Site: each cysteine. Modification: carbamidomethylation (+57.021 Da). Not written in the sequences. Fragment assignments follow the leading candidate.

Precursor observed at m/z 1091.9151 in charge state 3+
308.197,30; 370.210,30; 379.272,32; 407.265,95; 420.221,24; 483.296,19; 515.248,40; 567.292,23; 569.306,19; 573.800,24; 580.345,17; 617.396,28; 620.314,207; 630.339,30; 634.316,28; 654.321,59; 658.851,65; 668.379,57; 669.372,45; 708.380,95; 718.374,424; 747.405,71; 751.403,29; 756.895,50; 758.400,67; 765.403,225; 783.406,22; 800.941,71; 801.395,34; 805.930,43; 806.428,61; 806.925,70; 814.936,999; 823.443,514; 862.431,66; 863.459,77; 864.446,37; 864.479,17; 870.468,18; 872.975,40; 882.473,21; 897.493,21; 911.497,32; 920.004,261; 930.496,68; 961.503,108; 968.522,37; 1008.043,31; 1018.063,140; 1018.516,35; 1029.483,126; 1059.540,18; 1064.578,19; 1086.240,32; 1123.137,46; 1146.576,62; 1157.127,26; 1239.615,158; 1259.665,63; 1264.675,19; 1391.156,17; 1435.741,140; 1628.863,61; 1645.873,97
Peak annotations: PIP internal 308.197; GVNV internal 370.210; VPIP internal 407.265; y4 420.221; y9(2+) 515.248; y5 567.292; b10(2+) 573.800; y11(2+) 620.314; b11(2+) 630.339; b5 634.316; y6 654.321; b12(2+) 658.851; b13(2+) 708.380; y13(2+) 718.374; b6 747.405; b14-17(2+) 756.895; b14(2+) 765.403; y7 801.395; b15-18(2+) 805.930; b15-17(2+) 806.428; b15-17(2+) M+1 806.925; b15(2+) 814.936; y15(2+) 823.443; b7 862.431; b16(2+) 863.459; y16(2+) 872.975; b17-17(2+) 911.497; b17(2+) 920.004; b8 961.503; b18(2+) 968.522; y19(2+) 1008.043; b19(2+) 1018.063; b9 1018.516; y9 1029.483; y20(2+) 1064.578; parent-17(3+) 1086.240; b21(2+) 1123.137; b10 1146.576; y22(2+) 1157.127; y11 1239.615; b11 1259.665; y13 1435.741; b15 1628.863; y15 1645.873
Top candidate: KFTQEIDVGQIGVNVPIPVPLPMFSFTGSR 0.99
Chemical formula: C151H237N37O42S | Precursor error: -1.0 ppm | Bonds covered: 20 of 29 | Neutral mass: 3272.723 Da | Residues whose order the peaks leave open: K1-E5, P20-L21, P22-M23, T27-R30

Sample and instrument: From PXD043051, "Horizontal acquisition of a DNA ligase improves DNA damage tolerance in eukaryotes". Taxonomy: Adineta vaga. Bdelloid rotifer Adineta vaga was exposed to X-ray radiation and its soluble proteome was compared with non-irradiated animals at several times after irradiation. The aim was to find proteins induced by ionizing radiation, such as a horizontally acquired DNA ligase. Sample conditions: material: whole animal soluble protein extract. The digesting enzyme was trypsin. Spectra were acquired on timsTOF Pro.